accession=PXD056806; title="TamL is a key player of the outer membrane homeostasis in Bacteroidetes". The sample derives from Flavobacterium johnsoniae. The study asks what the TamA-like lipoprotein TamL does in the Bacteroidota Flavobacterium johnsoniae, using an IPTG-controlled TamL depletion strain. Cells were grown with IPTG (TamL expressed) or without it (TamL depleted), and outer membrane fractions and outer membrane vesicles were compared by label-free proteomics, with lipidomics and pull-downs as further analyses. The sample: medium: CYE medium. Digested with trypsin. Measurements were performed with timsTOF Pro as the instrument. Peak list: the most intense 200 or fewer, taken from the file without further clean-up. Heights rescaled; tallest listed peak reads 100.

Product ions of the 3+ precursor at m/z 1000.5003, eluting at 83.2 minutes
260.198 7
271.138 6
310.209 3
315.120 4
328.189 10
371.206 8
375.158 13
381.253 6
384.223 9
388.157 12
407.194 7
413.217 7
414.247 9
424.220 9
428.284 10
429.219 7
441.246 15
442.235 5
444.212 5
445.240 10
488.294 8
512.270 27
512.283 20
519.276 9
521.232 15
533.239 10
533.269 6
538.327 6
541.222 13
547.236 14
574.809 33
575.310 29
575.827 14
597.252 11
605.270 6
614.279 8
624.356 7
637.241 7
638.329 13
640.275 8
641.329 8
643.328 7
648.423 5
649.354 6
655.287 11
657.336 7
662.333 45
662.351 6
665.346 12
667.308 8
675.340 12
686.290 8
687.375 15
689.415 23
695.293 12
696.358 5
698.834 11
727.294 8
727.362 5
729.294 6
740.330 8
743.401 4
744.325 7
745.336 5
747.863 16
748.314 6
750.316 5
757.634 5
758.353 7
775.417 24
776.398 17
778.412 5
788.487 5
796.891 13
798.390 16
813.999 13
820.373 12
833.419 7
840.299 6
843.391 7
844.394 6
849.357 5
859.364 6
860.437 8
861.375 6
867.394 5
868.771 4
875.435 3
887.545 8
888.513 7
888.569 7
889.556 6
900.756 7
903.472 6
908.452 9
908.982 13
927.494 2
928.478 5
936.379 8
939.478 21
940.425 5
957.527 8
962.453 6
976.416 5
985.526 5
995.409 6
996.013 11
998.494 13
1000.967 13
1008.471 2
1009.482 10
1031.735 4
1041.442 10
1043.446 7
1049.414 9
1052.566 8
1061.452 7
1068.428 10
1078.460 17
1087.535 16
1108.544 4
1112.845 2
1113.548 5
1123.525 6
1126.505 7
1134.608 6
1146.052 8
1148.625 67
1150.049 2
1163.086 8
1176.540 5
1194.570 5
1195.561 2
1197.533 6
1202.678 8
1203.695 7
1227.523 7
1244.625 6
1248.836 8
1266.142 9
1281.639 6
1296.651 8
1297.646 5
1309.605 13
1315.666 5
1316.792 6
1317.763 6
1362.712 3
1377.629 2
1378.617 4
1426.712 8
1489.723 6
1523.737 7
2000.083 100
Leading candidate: AAVQAAYTTMWNSQIDVPLYIGSEEIK selected as M+1
How sure: medium, 70%
Alternative assignments: AAVQAAYTTMWN[Deamidated]SQIDVPLYIGSEEIK - very low, 10%
Neutral mass: 2998.479 Da (M+1 peak)
Explained peaks (first sequence):
260.198: y2
662.333: y6
775.417: y7
1148.625: y10
574.809: y10^2+
624.356: y11^2+
1362.712: y12
996.013: y17^2+
441.246: b5
512.283: b6
675.340: b7
776.398: b8
1008.471: b10
1194.570: b11
424.220: b5-NH3
657.336: b7-H2O
1176.540: b11-H2O
1377.629: b13-H2O
1378.617: b13-NH3
271.138: internal QAA
328.189: internal IDV
407.194: internal AAYT
444.212: internal SQID
575.310: y10^2+ 13C
1009.482: b10 13C